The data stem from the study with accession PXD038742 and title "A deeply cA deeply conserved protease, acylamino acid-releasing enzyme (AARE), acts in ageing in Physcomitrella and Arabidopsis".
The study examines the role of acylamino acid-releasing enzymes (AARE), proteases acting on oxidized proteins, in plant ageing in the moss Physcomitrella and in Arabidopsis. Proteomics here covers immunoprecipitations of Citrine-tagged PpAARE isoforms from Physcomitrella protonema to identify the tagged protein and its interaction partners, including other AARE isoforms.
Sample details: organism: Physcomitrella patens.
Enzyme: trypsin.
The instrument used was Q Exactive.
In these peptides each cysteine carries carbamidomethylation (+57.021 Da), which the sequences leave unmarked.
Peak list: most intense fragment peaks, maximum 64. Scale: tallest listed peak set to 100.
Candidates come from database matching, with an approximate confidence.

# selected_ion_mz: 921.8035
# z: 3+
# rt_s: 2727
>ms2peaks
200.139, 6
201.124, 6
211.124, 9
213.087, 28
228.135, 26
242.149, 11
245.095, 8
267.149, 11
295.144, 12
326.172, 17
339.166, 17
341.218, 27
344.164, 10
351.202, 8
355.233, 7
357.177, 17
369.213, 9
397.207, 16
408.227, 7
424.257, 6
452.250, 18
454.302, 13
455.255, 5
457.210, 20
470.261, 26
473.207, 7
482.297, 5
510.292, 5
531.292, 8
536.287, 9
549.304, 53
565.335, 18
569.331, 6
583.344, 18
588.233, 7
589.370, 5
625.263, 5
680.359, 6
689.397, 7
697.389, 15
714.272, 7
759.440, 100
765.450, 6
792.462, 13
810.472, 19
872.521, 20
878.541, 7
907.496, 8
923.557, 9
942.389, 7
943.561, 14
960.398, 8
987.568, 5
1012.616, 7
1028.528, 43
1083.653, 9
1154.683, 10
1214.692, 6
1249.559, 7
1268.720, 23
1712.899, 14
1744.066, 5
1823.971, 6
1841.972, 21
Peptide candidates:
1) FFIQPM(ox)VEDGSVEPDLAIPLPTGFK (prob. 0.90)
Formula: C129H195N27O38S
Theoretical neutral mass: 2762.3877 Da
Mass error: +0.3 ppm
Intensity explained: 41%
Cleavages seen: 10 of 24
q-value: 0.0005
From protein: Uncharacterized protein (LOC112291540, A0A7I4ASE8)
Location: 544-568
Peaks accounted for: a2 at 267.149, b2 at 295.144, internal VEP at 326.172, internal PM(ox)V at 344.164, y3 at 351.202, internal LPTG at 369.213, internal PDLA at 397.207, b3 at 408.227, y4 at 452.250, internal PM(ox)VE at 473.207, internal PDLAI at 510.292, y5-18 at 531.292, b4 at 536.287, y5 at 549.304, internal PM(ox)VED at 588.233, y7 at 759.440, y8 at 872.521, y9 at 943.561, b11-18 at 1249.559, y12 at 1268.720